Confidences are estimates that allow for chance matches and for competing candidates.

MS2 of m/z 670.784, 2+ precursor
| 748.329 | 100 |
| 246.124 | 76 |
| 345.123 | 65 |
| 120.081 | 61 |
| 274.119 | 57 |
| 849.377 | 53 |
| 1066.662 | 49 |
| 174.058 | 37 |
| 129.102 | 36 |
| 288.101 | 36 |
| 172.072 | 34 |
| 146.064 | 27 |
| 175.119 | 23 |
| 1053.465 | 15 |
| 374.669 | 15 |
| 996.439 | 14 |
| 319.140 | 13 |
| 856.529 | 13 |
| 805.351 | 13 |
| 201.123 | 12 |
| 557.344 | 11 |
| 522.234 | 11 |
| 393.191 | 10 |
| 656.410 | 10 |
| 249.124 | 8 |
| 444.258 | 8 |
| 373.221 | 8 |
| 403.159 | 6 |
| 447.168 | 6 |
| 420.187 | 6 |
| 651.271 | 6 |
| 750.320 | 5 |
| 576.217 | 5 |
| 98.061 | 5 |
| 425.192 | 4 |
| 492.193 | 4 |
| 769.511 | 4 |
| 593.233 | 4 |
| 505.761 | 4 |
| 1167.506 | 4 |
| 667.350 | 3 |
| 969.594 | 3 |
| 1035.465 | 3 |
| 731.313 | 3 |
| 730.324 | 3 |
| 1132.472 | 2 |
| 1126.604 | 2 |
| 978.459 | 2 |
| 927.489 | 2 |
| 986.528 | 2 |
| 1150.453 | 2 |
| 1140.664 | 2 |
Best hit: [Acetyl]-MNGFTPEEMSR - very high
PTMs: acetylation on the N-terminus
Formula: C55H85N15O20S2
Species: Mus musculus
Annotation: 748.329 y6 | 345.123 b3 | 120.081 Imm-F | 849.377 y7 | 174.058 b1 | 288.101 b2 | 172.072 int. NG | 146.064 a1 | 175.119 y1 | 1053.465 y9 | 374.669 y6^2+ | 996.439 y8 | 319.140 int. NGF | 522.234 y4 | 393.191 y3 | 249.124 int. FT | 420.187 int. NGFT | 651.271 y5 | 576.217 b5-NH3 | 425.192 y7^2+ | 492.193 b4 | 593.233 b5 | 1167.506 y10 | 1035.465 y9-H2O | 730.324 y6-H2O

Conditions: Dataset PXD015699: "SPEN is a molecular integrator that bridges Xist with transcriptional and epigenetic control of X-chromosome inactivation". Derived from Mus musculus. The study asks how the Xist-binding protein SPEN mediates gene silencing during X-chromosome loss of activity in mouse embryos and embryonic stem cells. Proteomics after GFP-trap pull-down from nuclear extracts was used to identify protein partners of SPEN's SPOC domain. Conditions of this sample: material: nuclear extract; extract: GFP-trap immunoprecipitate. Proteins were digested with trypsin. Spectra were acquired by HCD fragmentation; the instrument was Q Exactive HF-X.